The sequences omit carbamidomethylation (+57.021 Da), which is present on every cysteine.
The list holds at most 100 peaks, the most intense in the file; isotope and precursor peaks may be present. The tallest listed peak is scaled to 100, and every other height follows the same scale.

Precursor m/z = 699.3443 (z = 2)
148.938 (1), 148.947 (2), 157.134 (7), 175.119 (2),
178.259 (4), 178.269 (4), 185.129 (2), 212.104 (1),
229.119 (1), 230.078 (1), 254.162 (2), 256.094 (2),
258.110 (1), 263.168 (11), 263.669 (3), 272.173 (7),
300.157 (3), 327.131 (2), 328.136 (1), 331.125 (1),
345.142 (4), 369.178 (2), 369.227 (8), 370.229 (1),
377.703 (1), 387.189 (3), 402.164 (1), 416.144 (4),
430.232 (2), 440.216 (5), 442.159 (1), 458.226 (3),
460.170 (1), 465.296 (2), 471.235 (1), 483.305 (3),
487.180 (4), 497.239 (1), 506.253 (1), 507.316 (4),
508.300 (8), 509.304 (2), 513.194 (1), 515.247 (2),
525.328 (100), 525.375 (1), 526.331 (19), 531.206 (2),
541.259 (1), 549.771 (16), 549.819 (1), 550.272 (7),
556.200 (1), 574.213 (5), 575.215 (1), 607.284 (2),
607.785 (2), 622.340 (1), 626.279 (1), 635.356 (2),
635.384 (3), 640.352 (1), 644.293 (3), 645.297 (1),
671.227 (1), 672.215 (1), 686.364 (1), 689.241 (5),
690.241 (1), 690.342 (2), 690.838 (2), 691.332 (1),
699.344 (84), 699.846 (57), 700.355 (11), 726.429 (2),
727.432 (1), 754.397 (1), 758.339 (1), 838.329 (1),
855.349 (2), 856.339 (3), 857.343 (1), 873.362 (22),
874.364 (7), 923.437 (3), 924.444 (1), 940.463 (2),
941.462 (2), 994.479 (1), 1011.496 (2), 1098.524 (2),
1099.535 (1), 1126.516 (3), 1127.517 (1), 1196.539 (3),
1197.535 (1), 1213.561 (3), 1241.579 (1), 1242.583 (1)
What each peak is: 157.13 (a2), 175.12 (y1), 185.13 (b2), 229.12 (int. ID), 230.08 (int. ND), 254.16 (y2-H2O), 258.11 (int. AGE), 272.17 (y2), 300.16 (b3), 327.13 (int. NDP), 328.14 (int. NDP isotope), 331.13 (int. DSAG), 345.14 (int. SAGE), 369.18 (b4-H2O), 377.70 (y6(2+)), 387.19 (b4), 416.14 (int. GEND), 430.23 (a5), 440.22 (b5-H2O), 458.23 (b5), 497.24 (b6-H2O), 506.25 (y9(2+)), 507.32 (y4-H2O), 508.30 (y4-NH3), 509.30 (y4-NH3 isotope), 515.25 (b6), 525.33 (y4), 526.33 (y4 isotope), 541.26 (y10-NH3(2+)), 549.77 (y10(2+)), 550.27 (y10(2+) isotope), 607.28 (y11(2+)), 607.79 (y11(2+) isotope), 622.34 (y5-H2O), 626.28 (b7-H2O), 640.35 (y5), 644.29 (b7), 645.30 (b7 isotope), 690.34 (precursor-H2O(2+)), 690.84 (precursor-NH3(2+)), 699.34 (precursor(2+)), 699.85 (precursor(2+) isotope), 754.40 (y6), 758.34 (b8), 855.35 (b9-H2O), 856.34 (b9-NH3), 857.34 (b9-NH3 isotope), 873.36 (b9), 874.36 (b9 isotope), 923.44 (y8-NH3), 924.44 (y8-NH3 isotope), 940.46 (y8), 941.46 (y8 isotope), 994.48 (y9-NH3), 1011.50 (y9), 1098.52 (y10), 1099.54 (y10 isotope), 1126.52 (b11), 1127.52 (b11 isotope), 1196.54 (y11-NH3), 1197.54 (y11-NH3 isotope), 1213.56 (y11)
Top candidate: AIDSAGENDPRPR [0.99]
Modified residues: none | Formula: C56H92N20O22 | Calculated monoisotopic mass: 1396.6695 Da | Mass error: +3.2 ppm | Share of listed intensity explained: 83% | Bond coverage: 10 of 12 | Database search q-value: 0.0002 | From protein: tRNA (guanine-N(1)-)-methyltransferase (trmD, Q2K380) | Precursor neutral mass: 1396.674 Da

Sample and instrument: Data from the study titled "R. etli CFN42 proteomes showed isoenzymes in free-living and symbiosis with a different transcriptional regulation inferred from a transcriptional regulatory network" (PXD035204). The origin of the sample is Rhizobium etli CFN 42. Recorded for this sample: strain: CFN42; material: bacteroids from root nodules; setting: symbiosis with Phaseolus vulgaris; time: 18 days post-inoculation. Digestion of the proteins employed trypsin. These are HCD spectra acquired on LTQ.